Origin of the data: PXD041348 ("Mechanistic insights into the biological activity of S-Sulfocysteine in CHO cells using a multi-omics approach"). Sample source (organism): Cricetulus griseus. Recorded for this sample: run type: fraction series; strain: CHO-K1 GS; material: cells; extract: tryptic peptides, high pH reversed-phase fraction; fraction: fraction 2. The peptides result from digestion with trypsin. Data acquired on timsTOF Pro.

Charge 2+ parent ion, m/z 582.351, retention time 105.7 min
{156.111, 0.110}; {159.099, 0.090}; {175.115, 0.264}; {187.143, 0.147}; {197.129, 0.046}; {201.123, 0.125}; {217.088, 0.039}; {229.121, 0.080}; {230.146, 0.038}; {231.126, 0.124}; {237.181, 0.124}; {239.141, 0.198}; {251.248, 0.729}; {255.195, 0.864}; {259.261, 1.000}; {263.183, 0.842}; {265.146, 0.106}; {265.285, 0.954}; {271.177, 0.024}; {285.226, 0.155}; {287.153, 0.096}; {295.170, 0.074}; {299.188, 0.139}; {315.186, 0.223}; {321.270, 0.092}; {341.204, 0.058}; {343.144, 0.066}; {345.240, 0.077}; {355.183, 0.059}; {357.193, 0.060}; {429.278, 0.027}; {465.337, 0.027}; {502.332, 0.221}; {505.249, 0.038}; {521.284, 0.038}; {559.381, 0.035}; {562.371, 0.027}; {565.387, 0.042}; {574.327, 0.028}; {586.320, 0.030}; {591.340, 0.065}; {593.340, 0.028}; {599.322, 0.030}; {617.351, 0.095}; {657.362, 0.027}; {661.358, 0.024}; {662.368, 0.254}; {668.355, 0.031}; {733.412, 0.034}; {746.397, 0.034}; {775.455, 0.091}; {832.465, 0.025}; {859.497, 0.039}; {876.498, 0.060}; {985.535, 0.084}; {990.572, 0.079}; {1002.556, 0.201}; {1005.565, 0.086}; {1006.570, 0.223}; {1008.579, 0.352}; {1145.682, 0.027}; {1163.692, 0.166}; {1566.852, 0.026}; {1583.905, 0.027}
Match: (tmtpro)-LEDLTLR (confidence 0.90)
Formula: C45[13C]7H91N11[15N]2O16
Intensity explained: 10%
Backbone bonds with an ion: 5 of 6
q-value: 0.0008
Neutral mass: 1162.687 Da
Identified fragments: 271.177 [y2-NH3]; 502.332 [y4]; 617.351 [y5]; 662.368 [b3]; 746.397 [y6]; 775.455 [b4]; 876.498 [b5]; 1163.692 [precursor]